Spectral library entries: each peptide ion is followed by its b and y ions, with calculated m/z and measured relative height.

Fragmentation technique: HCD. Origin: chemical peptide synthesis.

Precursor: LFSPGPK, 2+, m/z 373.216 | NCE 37
147.113 (I=25) "y1"
244.166 (I=77) "y2"
261.160 (I=4) "b2"
301.187 (I=53) "y3"
398.240 (I=100) "y4"
485.272 (I=46) "y5"
632.340 (I=23) "y6"

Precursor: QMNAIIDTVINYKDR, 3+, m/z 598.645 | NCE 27
175.119 (I=7) "y1"
260.106 (I=8) "b2"
290.146 (I=3) "y2"
348.177 (I=3) "y5^2+"
374.149 (I=3) "b3"
404.719 (I=7) "y6^2+"
418.241 (I=3) "y3"
445.186 (I=3) "b4"
454.253 (I=5) "y7^2+"
504.777 (I=16) "y8^2+"
558.270 (I=3) "b5"
562.291 (I=30) "y9^2+"
581.304 (I=7) "y4"
618.833 (I=100) "y10^2+"
675.375 (I=51) "y11^2+"
695.347 (I=24) "y5"
710.893 (I=19) "y12^2+"
767.915 (I=34) "y13^2+"
808.431 (I=31) "y6"
833.435 (I=8) "y14^2+"
887.429 (I=1) "b8"
907.500 (I=6) "y7"
986.498 (I=1) "b9"
1008.547 (I=5) "y8"
1123.574 (I=10) "y9"
1236.658 (I=7) "y10"

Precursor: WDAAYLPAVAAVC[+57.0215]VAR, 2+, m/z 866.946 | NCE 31
175.119 (I=3) "y1"
246.156 (I=1) "y2"
302.114 (I=7) "b2"
373.151 (I=13) "b3"
444.188 (I=6) "b4"
505.255 (I=3) "y4"
507.282 (I=2) "y10^2+"
563.824 (I=1) "y11^2+"
607.251 (I=5) "b5"
675.361 (I=4) "y6"
720.335 (I=4) "b6"
746.398 (I=8) "y7"
845.466 (I=4) "y8"
916.503 (I=3) "y9"
1013.556 (I=100) "y10"
1126.640 (I=17) "y11"
1289.703 (I=9) "y12"
1360.741 (I=3) "y13"
1431.778 (I=1) "y14"

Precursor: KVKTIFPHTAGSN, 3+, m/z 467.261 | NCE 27
133.061 (I=100) "y1"
220.093 (I=14) "y2"
228.171 (I=8) "b2"
277.114 (I=3) "y3"
285.702 (I=4) "b5^2+"
356.266 (I=5) "b3"
359.237 (I=11) "b6^2+"
415.693 (I=2) "y8^2+"
449.199 (I=2) "y5"
457.313 (I=2) "b4"
476.292 (I=14) "b8^2+"
526.816 (I=13) "b9^2+"
562.335 (I=18) "b10^2+"
570.397 (I=8) "b5"
586.258 (I=2) "y6"
586.807 (I=1) "y11^2+"
590.846 (I=53) "b11^2+"
634.362 (I=99) "b12^2+"
636.341 (I=3) "y12^2+"
683.311 (I=16) "y7"
717.466 (I=10) "b6"
830.379 (I=4) "y8"
951.577 (I=2) "b8"

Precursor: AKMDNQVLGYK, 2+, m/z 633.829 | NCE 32
147.113 (I=22) "y1"
200.139 (I=50) "b2"
310.176 (I=11) "y2"
331.180 (I=17) "b3"
367.198 (I=38) "y3"
411.229 (I=4) "y7^2+"
446.207 (I=11) "b4"
480.282 (I=31) "y4"
534.263 (I=3) "y9^2+"
560.250 (I=4) "b5"
579.350 (I=11) "y5"
598.311 (I=39) "y10^2+"
688.308 (I=3) "b6"
707.409 (I=6) "y6"
787.377 (I=7) "b7"
821.452 (I=21) "y7"
900.461 (I=6) "b8"
936.479 (I=43) "y8"
957.482 (I=7) "b9"
1067.519 (I=100) "y9"
1120.546 (I=7) "b10"

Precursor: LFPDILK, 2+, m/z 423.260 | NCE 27
147.113 (I=6) "y1"
260.197 (I=6) "y2"
261.160 (I=10) "b2"
293.184 (I=20) "y5^2+"
358.213 (I=2) "b3"
366.718 (I=2) "y6^2+"
373.281 (I=6) "y3"
488.308 (I=4) "y4"
585.361 (I=100) "y5"
732.429 (I=8) "y6"

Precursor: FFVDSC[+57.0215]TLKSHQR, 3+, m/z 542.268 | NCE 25
175.119 (I=4) "y1"
295.144 (I=16) "b2"
303.178 (I=1) "y2"
394.213 (I=2) "b3"
440.236 (I=2) "y3"
515.267 (I=2) "y8^2+"
527.268 (I=2) "y4"
558.783 (I=7) "y9^2+"
616.296 (I=27) "y10^2+"
655.363 (I=1) "y5"
665.830 (I=100) "y11^2+"
739.364 (I=21) "y12^2+"

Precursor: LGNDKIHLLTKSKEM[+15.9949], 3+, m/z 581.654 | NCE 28
166.053 (I=70) "y1"
171.113 (I=23) "b2"
285.156 (I=10) "b3"
295.096 (I=5) "y2"
370.186 (I=14) "y6^2+"
389.714 (I=63) "b7^2+"
400.183 (I=21) "b4"
423.191 (I=10) "y3"
426.728 (I=37) "y7^2+"
446.256 (I=88) "b8^2+"
483.270 (I=56) "y8^2+"
502.798 (I=44) "b9^2+"
510.223 (I=39) "y4"
551.800 (I=27) "y9^2+"
553.322 (I=16) "b10^2+"
608.342 (I=27) "y10^2+"
617.369 (I=18) "b11^2+"
638.318 (I=34) "y5"
641.362 (I=9) "b6"
660.885 (I=7) "b12^2+"
672.389 (I=41) "y11^2+"
724.933 (I=14) "b13^2+"
729.903 (I=27) "y12^2+"
739.365 (I=100) "y6"
778.421 (I=56) "b7"
786.924 (I=63) "y13^2+"
789.454 (I=23) "b14^2+"
815.435 (I=95) "y14^2+"
852.450 (I=64) "y7"
891.505 (I=27) "b8"
965.534 (I=14) "y8"
1004.589 (I=8) "b9"

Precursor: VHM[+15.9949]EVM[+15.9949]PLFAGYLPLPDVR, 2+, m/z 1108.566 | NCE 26
175.119 (I=26) "y1"
237.135 (I=8) "b2"
274.187 (I=62) "y2"
384.170 (I=14) "b3"
486.267 (I=47) "y4"
612.281 (I=56) "b5"
696.404 (I=100) "y6"
759.316 (I=84) "b6"
809.488 (I=38) "y7"
990.502 (I=16) "y17^2+"
1029.573 (I=16) "y9"
1059.031 (I=33) "y18^2+"
1100.610 (I=28) "y10"
1247.678 (I=29) "y11"
1407.644 (I=12) "b12"
1457.815 (I=61) "y13"
1520.728 (I=15) "b13"
1604.850 (I=12) "y14"

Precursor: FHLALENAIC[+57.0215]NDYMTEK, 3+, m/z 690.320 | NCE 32
147.113 (I=14) "y1"
276.155 (I=10) "y2"
285.135 (I=31) "b2"
356.195 (I=5) "b6^2+"
377.203 (I=35) "y3"
398.219 (I=30) "b3"
413.216 (I=16) "b7^2+"
448.735 (I=15) "b8^2+"
469.256 (I=25) "b4"
508.244 (I=23) "y4"
530.707 (I=13) "y8^2+"
582.340 (I=30) "b5"
587.249 (I=3) "y9^2+"
671.307 (I=26) "y5"
711.382 (I=35) "b6"
786.334 (I=17) "y6"
825.425 (I=57) "b7"
896.462 (I=93) "b8"
900.377 (I=35) "y7"
1009.547 (I=10) "b9"
1060.407 (I=100) "y8"
1173.491 (I=16) "y9"
1244.529 (I=2) "y10"
1358.572 (I=1) "y11"

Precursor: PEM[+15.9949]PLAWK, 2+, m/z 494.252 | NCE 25
147.113 (I=72) "y1"
227.103 (I=89) "b2"
333.192 (I=36) "y2"
374.138 (I=85) "b3"
381.204 (I=5) "y6^2+"
404.229 (I=22) "y3"
445.726 (I=6) "y7^2+"
584.275 (I=19) "b5"
614.366 (I=100) "y5"
655.312 (I=43) "b6"
761.401 (I=82) "y6"
841.391 (I=25) "b7"
890.444 (I=58) "y7"

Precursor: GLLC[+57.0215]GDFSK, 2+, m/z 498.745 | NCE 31
147.113 (I=7) "y1"
171.113 (I=36) "b2"
234.145 (I=15) "y2"
284.197 (I=11) "b3"
357.150 (I=8) "y6^2+"
381.213 (I=26) "y3"
413.692 (I=20) "y7^2+"
444.228 (I=1) "b4"
470.234 (I=1) "y8^2+"
496.240 (I=6) "y4"
553.262 (I=56) "y5"
616.276 (I=1) "b6"
713.292 (I=100) "y6"
826.376 (I=52) "y7"